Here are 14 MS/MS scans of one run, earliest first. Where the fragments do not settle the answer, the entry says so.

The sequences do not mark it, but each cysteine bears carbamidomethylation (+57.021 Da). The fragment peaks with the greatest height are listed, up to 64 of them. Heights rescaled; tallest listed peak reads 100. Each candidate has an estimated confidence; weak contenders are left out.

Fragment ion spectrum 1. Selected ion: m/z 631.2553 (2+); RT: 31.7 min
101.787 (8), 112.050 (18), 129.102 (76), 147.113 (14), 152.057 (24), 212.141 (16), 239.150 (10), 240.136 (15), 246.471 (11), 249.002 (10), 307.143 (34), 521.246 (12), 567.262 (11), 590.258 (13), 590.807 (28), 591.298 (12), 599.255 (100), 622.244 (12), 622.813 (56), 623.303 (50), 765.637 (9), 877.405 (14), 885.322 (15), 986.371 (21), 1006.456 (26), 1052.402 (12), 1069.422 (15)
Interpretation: KM[Oxidation]TGAGMM[Oxidation]DCK
Probability correct: 60%
Alternative assignments: KM[Oxidation]TGAGM[Oxidation]MDCK - 30%
Ions assigned (first sequence):
147.113 y_1
307.143 y_2
885.322 y_8
986.371 y_9
129.102 y_1-H2O
212.141 b_2-CH4SO
599.255 prec-CH4SO^2+
622.244 prec-H2O^2+

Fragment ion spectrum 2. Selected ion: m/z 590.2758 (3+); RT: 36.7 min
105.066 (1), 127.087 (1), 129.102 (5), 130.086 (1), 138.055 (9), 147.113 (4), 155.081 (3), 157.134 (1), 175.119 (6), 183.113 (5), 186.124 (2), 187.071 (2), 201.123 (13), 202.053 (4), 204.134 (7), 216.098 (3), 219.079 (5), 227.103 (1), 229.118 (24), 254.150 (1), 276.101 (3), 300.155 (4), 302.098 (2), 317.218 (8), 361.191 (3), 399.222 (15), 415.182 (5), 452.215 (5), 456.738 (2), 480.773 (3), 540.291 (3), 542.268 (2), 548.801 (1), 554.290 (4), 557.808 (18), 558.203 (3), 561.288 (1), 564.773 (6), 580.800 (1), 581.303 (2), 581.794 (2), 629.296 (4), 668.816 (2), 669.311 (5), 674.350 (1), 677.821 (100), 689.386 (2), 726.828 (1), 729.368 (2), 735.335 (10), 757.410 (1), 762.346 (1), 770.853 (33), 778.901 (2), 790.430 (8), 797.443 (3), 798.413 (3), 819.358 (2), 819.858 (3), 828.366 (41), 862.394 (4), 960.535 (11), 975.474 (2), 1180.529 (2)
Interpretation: IDADPESEDVRHTER
Probability correct: 99%
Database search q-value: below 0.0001; Order not fixed by the main ion series: S7-E8, V10-R11, H12-E14
Ions assigned:
175.119 y_1
542.268 y_4
797.443 y_6
399.222 y_6^2+
456.738 y_7^2+
564.773 y_9^2+
629.296 y_10^2+
677.821 y_11^2+
735.335 y_12^2+
770.853 y_13^2+
828.366 y_14^2+
229.118 b_2
300.155 b_3
415.182 b_4
668.816 y_11-H2O^2+
669.311 y_11-NH3^2+
726.828 y_12-NH3^2+
762.346 y_13-NH3^2+
819.358 y_14-H2O^2+
819.858 y_14-NH3^2+
201.123 a_2
187.071 DA internal
227.103 PE internal
302.098 DAD internal
558.203 PESED internal
Likely also present: AM[Oxidation]GITKEDIGK, 2+, precursor 589.81. Ions: y_1 147.113, y_2 204.134, b_2 219.079, b_3 276.101, y_3 317.218, y_5 561.288, y_6 689.386, y_7 790.430, b_8 862.394, y_9 960.535

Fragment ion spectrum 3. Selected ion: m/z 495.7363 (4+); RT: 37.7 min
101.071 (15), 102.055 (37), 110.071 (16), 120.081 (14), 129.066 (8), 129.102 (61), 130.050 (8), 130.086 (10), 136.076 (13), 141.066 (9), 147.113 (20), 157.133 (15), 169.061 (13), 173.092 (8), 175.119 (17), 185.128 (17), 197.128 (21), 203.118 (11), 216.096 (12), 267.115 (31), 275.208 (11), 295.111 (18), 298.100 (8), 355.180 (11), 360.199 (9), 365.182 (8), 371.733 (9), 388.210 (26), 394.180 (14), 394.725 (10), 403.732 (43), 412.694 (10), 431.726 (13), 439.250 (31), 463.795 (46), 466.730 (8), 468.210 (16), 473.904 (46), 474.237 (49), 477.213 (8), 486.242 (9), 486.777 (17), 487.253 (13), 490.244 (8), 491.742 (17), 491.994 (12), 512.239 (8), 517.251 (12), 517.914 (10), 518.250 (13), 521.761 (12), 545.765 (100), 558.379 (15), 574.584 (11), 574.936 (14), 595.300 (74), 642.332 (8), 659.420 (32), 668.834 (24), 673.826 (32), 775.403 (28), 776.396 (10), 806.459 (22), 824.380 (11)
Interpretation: EGELNDKQLEDGM[Oxidation]TEKK
Probability correct: 90%
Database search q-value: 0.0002; Order not fixed by the main ion series: E1-L4, N5-L9, G12-E15
Ions assigned:
147.113 y_1
275.208 y_2
355.180 y_6^2+
824.380 y_7
412.694 y_7^2+
477.213 y_8^2+
517.914 y_13^3+
129.102 y_1-H2O
130.086 y_1-NH3
468.210 y_8-H2O^2+
169.061 b_2-H2O
298.100 b_3-H2O
102.055 a_1
101.071 imm(Q)
518.250 y_13^3+ M+1

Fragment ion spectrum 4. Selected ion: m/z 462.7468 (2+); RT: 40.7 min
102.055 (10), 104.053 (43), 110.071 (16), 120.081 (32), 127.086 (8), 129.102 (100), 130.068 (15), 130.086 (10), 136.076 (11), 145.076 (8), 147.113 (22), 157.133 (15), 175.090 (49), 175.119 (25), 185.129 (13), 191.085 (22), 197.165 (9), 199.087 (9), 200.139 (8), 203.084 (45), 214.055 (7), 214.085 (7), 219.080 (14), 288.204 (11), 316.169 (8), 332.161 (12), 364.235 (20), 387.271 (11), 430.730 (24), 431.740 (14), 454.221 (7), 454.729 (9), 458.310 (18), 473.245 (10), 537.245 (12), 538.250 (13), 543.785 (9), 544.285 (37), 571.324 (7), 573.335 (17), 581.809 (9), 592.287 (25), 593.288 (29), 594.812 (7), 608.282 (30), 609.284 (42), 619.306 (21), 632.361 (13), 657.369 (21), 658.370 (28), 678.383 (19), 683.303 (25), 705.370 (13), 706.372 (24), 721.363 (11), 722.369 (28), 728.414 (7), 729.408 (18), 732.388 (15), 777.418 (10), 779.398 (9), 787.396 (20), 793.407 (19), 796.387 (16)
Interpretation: KIMMM[Oxidation]VR
Probability correct: 35%
Alternative assignments: KIMM[Oxidation]MVR - 30%; KIM[Oxidation]MMVR - 20%
Ions assigned (first sequence):
175.119 y_1
683.303 y_5
796.387 y_6
619.306 y_5-CH4SO
732.388 y_6-CH4SO
104.053 imm(M)
Likely also present: MAIANTM[Oxidation]R, 2+, precursor 462.23. Ions: b_2 203.084, b_3 316.169, y_4 537.245, y_5 608.282, y_6 721.363

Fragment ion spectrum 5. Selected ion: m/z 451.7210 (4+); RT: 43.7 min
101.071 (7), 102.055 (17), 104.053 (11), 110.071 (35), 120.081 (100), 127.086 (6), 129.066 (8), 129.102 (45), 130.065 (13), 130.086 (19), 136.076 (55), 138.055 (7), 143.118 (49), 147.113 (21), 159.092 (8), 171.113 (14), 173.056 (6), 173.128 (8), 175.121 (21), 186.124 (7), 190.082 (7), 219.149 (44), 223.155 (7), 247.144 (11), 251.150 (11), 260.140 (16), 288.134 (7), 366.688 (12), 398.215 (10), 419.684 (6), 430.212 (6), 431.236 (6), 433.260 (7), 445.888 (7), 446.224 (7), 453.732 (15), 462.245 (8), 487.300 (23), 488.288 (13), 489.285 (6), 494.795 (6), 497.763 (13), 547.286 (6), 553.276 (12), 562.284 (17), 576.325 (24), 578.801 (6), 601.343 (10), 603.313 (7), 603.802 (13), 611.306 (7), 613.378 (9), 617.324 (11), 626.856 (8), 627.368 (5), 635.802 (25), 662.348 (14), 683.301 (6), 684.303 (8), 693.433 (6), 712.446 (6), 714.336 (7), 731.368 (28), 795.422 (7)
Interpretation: FVTWM[Oxidation]EAQGHNPSKR
Probability correct: 99%
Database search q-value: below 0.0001; Order not fixed by the main ion series: F1-V2, T3-W4, G9-H10, P12-K14
Ions assigned:
175.121 y_1
487.300 y_4
601.343 y_5
795.422 y_7
398.215 y_7^2+
462.245 y_8^2+
497.763 y_9^2+
562.284 y_10^2+
635.802 y_11^2+
247.144 b_2
453.732 y_8-NH3^2+
553.276 y_10-H2O^2+
603.802 y_11-CH4SO^2+
219.149 a_2
101.071 imm(Q)
102.055 imm(E)
104.053 imm(M)
110.071 imm(H)
120.081 imm(F)
159.092 imm(W)

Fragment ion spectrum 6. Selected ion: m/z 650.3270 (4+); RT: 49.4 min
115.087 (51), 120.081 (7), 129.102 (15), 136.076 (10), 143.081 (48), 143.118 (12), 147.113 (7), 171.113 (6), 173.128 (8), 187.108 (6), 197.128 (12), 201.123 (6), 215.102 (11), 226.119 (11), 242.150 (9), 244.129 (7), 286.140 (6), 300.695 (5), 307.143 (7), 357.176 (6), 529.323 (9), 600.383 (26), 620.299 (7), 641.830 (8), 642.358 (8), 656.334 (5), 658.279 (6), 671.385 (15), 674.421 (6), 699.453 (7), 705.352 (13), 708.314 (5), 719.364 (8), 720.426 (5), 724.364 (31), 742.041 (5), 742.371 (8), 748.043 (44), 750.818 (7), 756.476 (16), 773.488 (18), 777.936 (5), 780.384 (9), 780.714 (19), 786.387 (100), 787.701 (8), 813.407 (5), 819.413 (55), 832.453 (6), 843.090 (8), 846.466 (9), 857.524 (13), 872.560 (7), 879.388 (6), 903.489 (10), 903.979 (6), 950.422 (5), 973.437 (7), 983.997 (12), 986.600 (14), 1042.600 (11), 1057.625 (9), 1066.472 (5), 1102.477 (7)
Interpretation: AAVDAGFCDHDRQIGQTGVTVRPK
Probability correct: 99%
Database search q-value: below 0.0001; Order not fixed by the main ion series: Q13-I14, G15-Q16, T20-P23
Ions assigned:
147.113 y_1
600.383 y_5
300.695 y_5^2+
699.453 y_6
756.476 y_7
857.524 y_8
1042.600 y_10
720.426 y_13^2+
777.936 y_14^2+
846.466 y_15^2+
903.979 y_16^2+
983.997 y_17^2+
656.334 y_17^3+
705.352 y_18^3+
724.364 y_19^3+
748.043 y_20^3+
786.387 y_21^3+
819.413 y_22^3+
843.090 y_23^3+
143.081 b_2
242.150 b_3
357.176 b_4
658.279 b_12^2+
950.422 b_18^2+
129.102 y_1-H2O
115.087 a_2
143.118 AV-CO internal
171.113 AV internal
173.128 VT-CO internal
187.108 VD-CO internal
201.123 VT internal
215.102 VD internal
286.140 AVD internal
120.081 imm(F)
Likely also present: GSVANVVNATLKK, 2+, precursor 650.88. Ions: b_3 244.129, y_6 674.421, y_7 773.488, y_8 872.560, y_9 986.600

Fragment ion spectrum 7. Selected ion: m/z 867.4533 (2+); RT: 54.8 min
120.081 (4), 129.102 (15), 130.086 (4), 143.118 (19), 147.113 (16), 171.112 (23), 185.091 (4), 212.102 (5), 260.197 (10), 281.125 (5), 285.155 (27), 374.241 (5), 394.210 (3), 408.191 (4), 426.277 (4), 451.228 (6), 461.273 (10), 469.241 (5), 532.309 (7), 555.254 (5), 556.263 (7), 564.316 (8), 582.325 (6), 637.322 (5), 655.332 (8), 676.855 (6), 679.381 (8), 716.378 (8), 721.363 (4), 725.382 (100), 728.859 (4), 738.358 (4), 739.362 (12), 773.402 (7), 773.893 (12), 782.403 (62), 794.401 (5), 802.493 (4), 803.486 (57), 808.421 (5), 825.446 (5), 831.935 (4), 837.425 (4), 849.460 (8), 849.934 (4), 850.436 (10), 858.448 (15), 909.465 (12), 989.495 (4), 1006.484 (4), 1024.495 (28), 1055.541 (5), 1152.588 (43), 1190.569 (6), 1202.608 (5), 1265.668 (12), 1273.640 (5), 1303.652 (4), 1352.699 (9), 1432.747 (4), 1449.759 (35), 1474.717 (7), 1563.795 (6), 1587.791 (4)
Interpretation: AVNPSIKDTEFASNIK
Probability correct: 99%
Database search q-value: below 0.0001; Order not fixed by the main ion series: none
Ions assigned:
147.113 y_1
260.197 y_2
374.241 y_3
461.273 y_4
532.309 y_5
679.381 y_6
808.421 y_7
909.465 y_8
1024.495 y_9
1152.588 y_10
1265.668 y_11
1352.699 y_12
676.855 y_12^2+
1449.759 y_13
725.382 y_13^2+
1563.795 y_14
782.403 y_14^2+
831.935 y_15^2+
171.112 b_2
285.155 b_3
469.241 b_5
582.325 b_6
825.446 b_8
1055.541 b_10
1202.608 b_11
1273.640 b_12
637.322 b_12^2+
1474.717 b_14
1587.791 b_15
794.401 b_15^2+
129.102 y_1-H2O
130.086 y_1-NH3
1006.484 y_9-H2O
1432.747 y_13-NH3
716.378 y_13-H2O^2+
773.402 y_14-H2O^2+
773.893 y_14-NH3^2+
451.228 b_5-H2O
564.316 b_6-H2O
728.859 b_14-H2O^2+
143.118 a_2
858.448 prec-H2O^2+
185.091 PS internal
212.102 NP internal
120.081 imm(F)

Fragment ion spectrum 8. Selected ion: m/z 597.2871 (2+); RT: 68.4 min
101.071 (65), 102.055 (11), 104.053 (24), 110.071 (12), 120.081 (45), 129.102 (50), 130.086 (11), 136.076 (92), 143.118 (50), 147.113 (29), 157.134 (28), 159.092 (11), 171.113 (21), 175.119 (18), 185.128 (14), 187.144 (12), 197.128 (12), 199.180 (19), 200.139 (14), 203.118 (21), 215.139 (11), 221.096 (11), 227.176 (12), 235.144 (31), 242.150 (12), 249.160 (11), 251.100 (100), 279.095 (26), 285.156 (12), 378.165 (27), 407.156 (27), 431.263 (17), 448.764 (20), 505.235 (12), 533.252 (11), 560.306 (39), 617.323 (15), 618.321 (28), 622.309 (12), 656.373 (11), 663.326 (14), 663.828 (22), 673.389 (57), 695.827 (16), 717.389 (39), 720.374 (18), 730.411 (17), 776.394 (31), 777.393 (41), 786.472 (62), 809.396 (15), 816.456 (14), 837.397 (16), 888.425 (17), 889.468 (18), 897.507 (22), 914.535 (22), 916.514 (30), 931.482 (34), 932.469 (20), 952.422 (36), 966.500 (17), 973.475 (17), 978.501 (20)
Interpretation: AGLDMLRSEMA
Probability correct: 40%
Alternative assignments: AGLDM[Oxidation]LRAEMA - 20%
Ions assigned (first sequence):
221.096 y_2
837.397 y_7
952.422 y_8
533.252 y_9^2+
242.150 b_3
973.475 b_9
101.071 a_2
102.055 imm(E)
104.053 imm(M)
Likely also present: VYDVVISDGAR, 2+, precursor 597.31. Ions: y_1 175.119, b_3 378.165, y_5 505.235, y_6 618.321, y_7 717.389, y_8 816.456, y_9 931.482

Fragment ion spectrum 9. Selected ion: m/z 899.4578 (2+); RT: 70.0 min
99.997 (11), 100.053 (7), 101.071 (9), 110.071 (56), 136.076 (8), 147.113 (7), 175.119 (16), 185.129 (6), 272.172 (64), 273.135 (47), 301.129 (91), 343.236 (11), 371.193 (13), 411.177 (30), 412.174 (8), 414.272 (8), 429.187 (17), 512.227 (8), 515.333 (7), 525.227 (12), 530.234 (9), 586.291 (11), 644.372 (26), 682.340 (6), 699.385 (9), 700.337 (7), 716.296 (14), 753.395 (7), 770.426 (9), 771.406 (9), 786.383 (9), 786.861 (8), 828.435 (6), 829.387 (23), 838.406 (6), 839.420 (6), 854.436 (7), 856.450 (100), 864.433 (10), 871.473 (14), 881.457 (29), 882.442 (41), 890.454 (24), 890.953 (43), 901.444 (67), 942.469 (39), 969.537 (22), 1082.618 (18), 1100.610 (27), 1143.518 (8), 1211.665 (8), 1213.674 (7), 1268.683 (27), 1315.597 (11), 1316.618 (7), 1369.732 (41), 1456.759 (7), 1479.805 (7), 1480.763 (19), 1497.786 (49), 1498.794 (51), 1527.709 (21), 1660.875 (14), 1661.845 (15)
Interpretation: HYQTGELIPDELVQR
Probability correct: 99%
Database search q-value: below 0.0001; Order not fixed by the main ion series: H1-Y2, P9-D10, L12-Q14
Ions assigned:
175.119 y_1
515.333 y_4
644.372 y_5
856.450 y_7
969.537 y_8
1082.618 y_9
1211.665 y_10
1268.683 y_11
1369.732 y_12
1497.786 y_13
301.129 b_2
429.187 b_3
530.234 b_4
716.296 b_6
829.387 b_7
942.469 b_8
839.420 y_7-NH3
1480.763 y_13-NH3
411.177 b_3-H2O
512.227 b_4-H2O
273.135 a_2
890.454 prec-H2O^2+
890.953 prec-NH3^2+
682.340 PDELVQ internal
101.071 imm(Q)
110.071 imm(H)
136.076 imm(Y)
1498.794 y_13 M+1

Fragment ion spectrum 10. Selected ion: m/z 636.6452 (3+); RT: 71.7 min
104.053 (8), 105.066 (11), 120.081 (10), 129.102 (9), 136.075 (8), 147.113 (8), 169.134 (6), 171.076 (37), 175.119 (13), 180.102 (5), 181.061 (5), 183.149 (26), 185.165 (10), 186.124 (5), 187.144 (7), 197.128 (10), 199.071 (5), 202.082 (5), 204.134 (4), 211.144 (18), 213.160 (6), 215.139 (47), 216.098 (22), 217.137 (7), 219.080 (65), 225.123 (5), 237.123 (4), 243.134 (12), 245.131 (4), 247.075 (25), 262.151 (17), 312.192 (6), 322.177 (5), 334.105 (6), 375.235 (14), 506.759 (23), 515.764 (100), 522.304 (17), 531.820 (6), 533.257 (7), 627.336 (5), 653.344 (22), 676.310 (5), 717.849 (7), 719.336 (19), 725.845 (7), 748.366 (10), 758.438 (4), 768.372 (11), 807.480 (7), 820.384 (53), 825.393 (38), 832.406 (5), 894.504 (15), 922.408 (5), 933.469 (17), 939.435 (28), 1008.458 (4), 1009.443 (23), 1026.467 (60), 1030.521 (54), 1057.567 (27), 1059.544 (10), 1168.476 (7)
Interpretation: LMNVVGDSIDGM[Oxidation]KELDR
Probability correct: 90%
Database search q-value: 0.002; Species: Bacteroides intestinalis; Order not fixed by the main ion series: L1-M2, N3-V4, G6-D16
Ions assigned:
175.119 y_1
676.310 y_12^2+
725.845 y_13^2+
832.406 y_15^2+
245.131 b_2
322.177 y_5-NH3^2+
217.137 a_2
104.053 imm(M)
Likely also present: DMSNGDMFLSR, 2+, precursor 636.77. Ions: b_2 247.075, y_2 262.151, b_3 334.105, y_3 375.235, y_4 522.304, y_5 653.344, y_6 768.372, y_7 825.393, y_8 939.435, y_9 1026.467

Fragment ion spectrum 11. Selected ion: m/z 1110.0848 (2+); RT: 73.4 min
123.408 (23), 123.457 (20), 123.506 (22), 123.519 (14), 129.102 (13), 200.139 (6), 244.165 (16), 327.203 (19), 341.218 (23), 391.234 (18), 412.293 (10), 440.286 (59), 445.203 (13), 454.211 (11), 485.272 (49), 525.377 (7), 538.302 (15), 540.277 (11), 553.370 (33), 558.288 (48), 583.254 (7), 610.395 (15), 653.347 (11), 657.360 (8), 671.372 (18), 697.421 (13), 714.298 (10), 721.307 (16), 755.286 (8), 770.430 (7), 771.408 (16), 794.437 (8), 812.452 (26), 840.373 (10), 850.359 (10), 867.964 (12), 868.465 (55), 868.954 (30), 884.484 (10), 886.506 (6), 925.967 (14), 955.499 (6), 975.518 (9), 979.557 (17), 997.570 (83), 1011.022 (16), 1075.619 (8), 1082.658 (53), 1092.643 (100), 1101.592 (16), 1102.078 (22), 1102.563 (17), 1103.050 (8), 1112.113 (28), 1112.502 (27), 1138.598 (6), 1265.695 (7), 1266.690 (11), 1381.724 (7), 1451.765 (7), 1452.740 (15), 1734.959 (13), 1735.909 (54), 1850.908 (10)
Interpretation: AKAVDPSVADKANELISTYAR
Probability correct: 60%
Ions assigned:
1265.695 y_11
1451.765 y_13
867.964 y_16^2+
200.139 b_2
485.272 b_5
1101.592 prec-NH3^2+

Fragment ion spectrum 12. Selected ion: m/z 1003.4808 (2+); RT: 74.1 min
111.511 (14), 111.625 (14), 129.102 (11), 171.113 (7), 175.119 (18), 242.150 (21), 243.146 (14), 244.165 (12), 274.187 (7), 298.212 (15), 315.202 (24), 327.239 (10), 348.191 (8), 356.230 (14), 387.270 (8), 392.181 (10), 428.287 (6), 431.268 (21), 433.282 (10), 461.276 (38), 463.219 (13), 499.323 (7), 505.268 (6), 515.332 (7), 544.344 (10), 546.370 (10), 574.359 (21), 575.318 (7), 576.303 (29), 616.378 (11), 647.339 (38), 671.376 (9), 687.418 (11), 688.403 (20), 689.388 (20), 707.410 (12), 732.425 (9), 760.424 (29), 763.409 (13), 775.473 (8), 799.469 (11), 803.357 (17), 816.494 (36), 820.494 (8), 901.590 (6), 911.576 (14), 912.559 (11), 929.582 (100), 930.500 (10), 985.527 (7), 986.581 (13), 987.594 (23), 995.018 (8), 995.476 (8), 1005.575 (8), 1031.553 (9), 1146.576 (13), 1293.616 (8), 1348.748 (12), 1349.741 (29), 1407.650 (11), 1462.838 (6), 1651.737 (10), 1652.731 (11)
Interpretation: LGAIDENM[Oxidation]DTNEATQLVR
Probability correct: 99%
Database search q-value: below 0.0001; Order not fixed by the main ion series: L1-G2, D5-E6, N11-E12
Ions assigned:
175.119 y_1
274.187 y_2
387.270 y_3
515.332 y_4
616.378 y_5
687.418 y_6
930.500 y_8
1031.553 y_9
1146.576 y_10
1293.616 y_11
1407.650 y_12
1651.737 y_14
171.113 b_2
242.150 b_3
1652.731 y_14 M+1

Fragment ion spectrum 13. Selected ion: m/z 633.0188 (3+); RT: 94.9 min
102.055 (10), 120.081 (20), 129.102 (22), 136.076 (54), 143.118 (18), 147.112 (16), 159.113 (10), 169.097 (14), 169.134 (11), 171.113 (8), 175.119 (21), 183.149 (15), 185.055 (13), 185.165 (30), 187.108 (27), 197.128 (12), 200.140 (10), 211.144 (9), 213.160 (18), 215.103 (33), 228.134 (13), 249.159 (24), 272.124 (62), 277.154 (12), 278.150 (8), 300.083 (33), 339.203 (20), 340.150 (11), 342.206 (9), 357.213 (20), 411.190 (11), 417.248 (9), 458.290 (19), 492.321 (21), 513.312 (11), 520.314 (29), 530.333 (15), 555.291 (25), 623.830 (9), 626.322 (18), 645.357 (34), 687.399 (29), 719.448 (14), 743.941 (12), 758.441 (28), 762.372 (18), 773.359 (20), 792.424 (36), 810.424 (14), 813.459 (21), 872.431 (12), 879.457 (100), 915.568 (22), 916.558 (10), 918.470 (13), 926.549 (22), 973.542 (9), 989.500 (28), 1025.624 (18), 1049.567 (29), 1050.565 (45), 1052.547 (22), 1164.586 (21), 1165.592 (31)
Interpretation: FLRPLGEIVVM[Oxidation]APDAPR
Probability correct: 90%
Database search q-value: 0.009; Species: Bacteroides intestinalis; Order not fixed by the main ion series: F1-E7, P13-P16
Ions assigned:
175.119 y_1
555.291 y_5
278.150 y_5^2+
626.322 y_6
773.359 y_7
872.431 y_8
813.459 b_7
926.549 b_8
1025.624 b_9
513.312 b_9^2+
810.424 y_15-NH3^2+
102.055 imm(E)
120.081 imm(F)
Likely also present: VDGLSFDILER, 2+, precursor 632.33. Ions: b_2 215.103, b_3 272.124, y_3 417.248, y_4 530.333, y_5 645.357, y_6 792.424, y_7 879.457, y_9 1049.567, y_10 1164.586

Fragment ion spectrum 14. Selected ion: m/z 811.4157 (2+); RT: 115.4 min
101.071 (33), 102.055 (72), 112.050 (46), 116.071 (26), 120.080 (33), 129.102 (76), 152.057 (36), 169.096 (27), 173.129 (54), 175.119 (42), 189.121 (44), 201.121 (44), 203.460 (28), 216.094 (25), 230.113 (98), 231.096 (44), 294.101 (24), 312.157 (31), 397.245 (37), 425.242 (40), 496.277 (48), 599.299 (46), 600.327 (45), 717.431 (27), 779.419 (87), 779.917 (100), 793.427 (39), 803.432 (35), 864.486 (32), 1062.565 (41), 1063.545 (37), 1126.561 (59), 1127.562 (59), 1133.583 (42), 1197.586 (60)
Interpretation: [Gln->pyro-Glu]-QLSIADM[Oxidation]FAETIKR
Probability correct: 90%
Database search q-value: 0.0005; Order not fixed by the main ion series: Q1-S3, D6-M7, A9-K13
Ions assigned:
175.119 y_1
717.431 y_6
864.486 y_7
1126.561 y_9
1197.586 y_10
599.299 y_10^2+
312.157 b_3
425.242 b_4
496.277 b_5
1062.565 y_9-CH4SO
397.245 a_4
779.419 prec-CH4SO^2+
101.071 imm(Q)
102.055 imm(E)
120.080 imm(F)
779.917 prec-CH4SO^2+ M+1
1127.562 y_9 M+1

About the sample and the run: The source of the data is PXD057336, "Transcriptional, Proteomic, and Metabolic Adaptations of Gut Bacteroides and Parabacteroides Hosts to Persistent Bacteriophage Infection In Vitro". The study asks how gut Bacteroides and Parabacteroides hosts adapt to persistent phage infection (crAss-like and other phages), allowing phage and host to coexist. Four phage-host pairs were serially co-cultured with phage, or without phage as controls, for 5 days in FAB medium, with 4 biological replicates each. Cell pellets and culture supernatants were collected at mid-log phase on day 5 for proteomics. Proteins were subjected to digestion with trypsin. The measurements used Orbitrap Exploris 480 as the mass spectrometer and HCD for fragmentation.